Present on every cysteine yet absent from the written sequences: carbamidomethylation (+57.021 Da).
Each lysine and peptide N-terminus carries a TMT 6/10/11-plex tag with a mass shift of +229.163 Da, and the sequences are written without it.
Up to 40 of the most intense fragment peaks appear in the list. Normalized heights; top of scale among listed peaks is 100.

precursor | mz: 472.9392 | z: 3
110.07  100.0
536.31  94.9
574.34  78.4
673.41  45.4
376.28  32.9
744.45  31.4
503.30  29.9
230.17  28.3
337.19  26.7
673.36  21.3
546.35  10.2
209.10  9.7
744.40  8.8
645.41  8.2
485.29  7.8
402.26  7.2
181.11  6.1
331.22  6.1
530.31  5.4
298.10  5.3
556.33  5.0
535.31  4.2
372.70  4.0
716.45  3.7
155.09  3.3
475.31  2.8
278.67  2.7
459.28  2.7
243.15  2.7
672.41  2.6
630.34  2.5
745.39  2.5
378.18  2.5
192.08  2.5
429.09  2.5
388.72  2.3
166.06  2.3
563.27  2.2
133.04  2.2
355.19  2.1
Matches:
* TATAVAHCK, 0.99
PTMs: only the fixed ones
Formula: C55[13C]8H107N15[15N]2O17S
Matched intensity: 93%
Neutral mass: 1415.796 Da
Marked peaks:
mz,ion
376.28,y1+
536.31,y2+
673.36,y3+
337.19,y3++
744.40,y4+
372.70,y4++
331.22,b1+
402.26,b2+
503.30,b3+
574.34,b4+
673.41,b5+
744.45,b6+
485.29,b3-H2O+
556.33,b4-H2O+
475.31,a3+
546.35,a4+
645.41,a5+
716.45,a6+
181.11,int AH-CO
209.10,int AH
298.10,int HC
110.07,immonium H
133.04,immonium C(cam)
230.17,whole tag

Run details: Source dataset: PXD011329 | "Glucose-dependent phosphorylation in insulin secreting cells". Origin (species): Rattus norvegicus. The sample: strain: INS-1E; material: cell lysate; medium: Krebs-Ringer bicarbonate HEPES buffer; extract: TiO2 phosphopeptide-enriched; multiplexed conditions: high glucose 16.7 mM and low glucose 2.5 mM at 5, 30 and 60 min. The peptides come from proteins digested with trypsin. The mass spectrometer was LTQ Orbitrap Elite.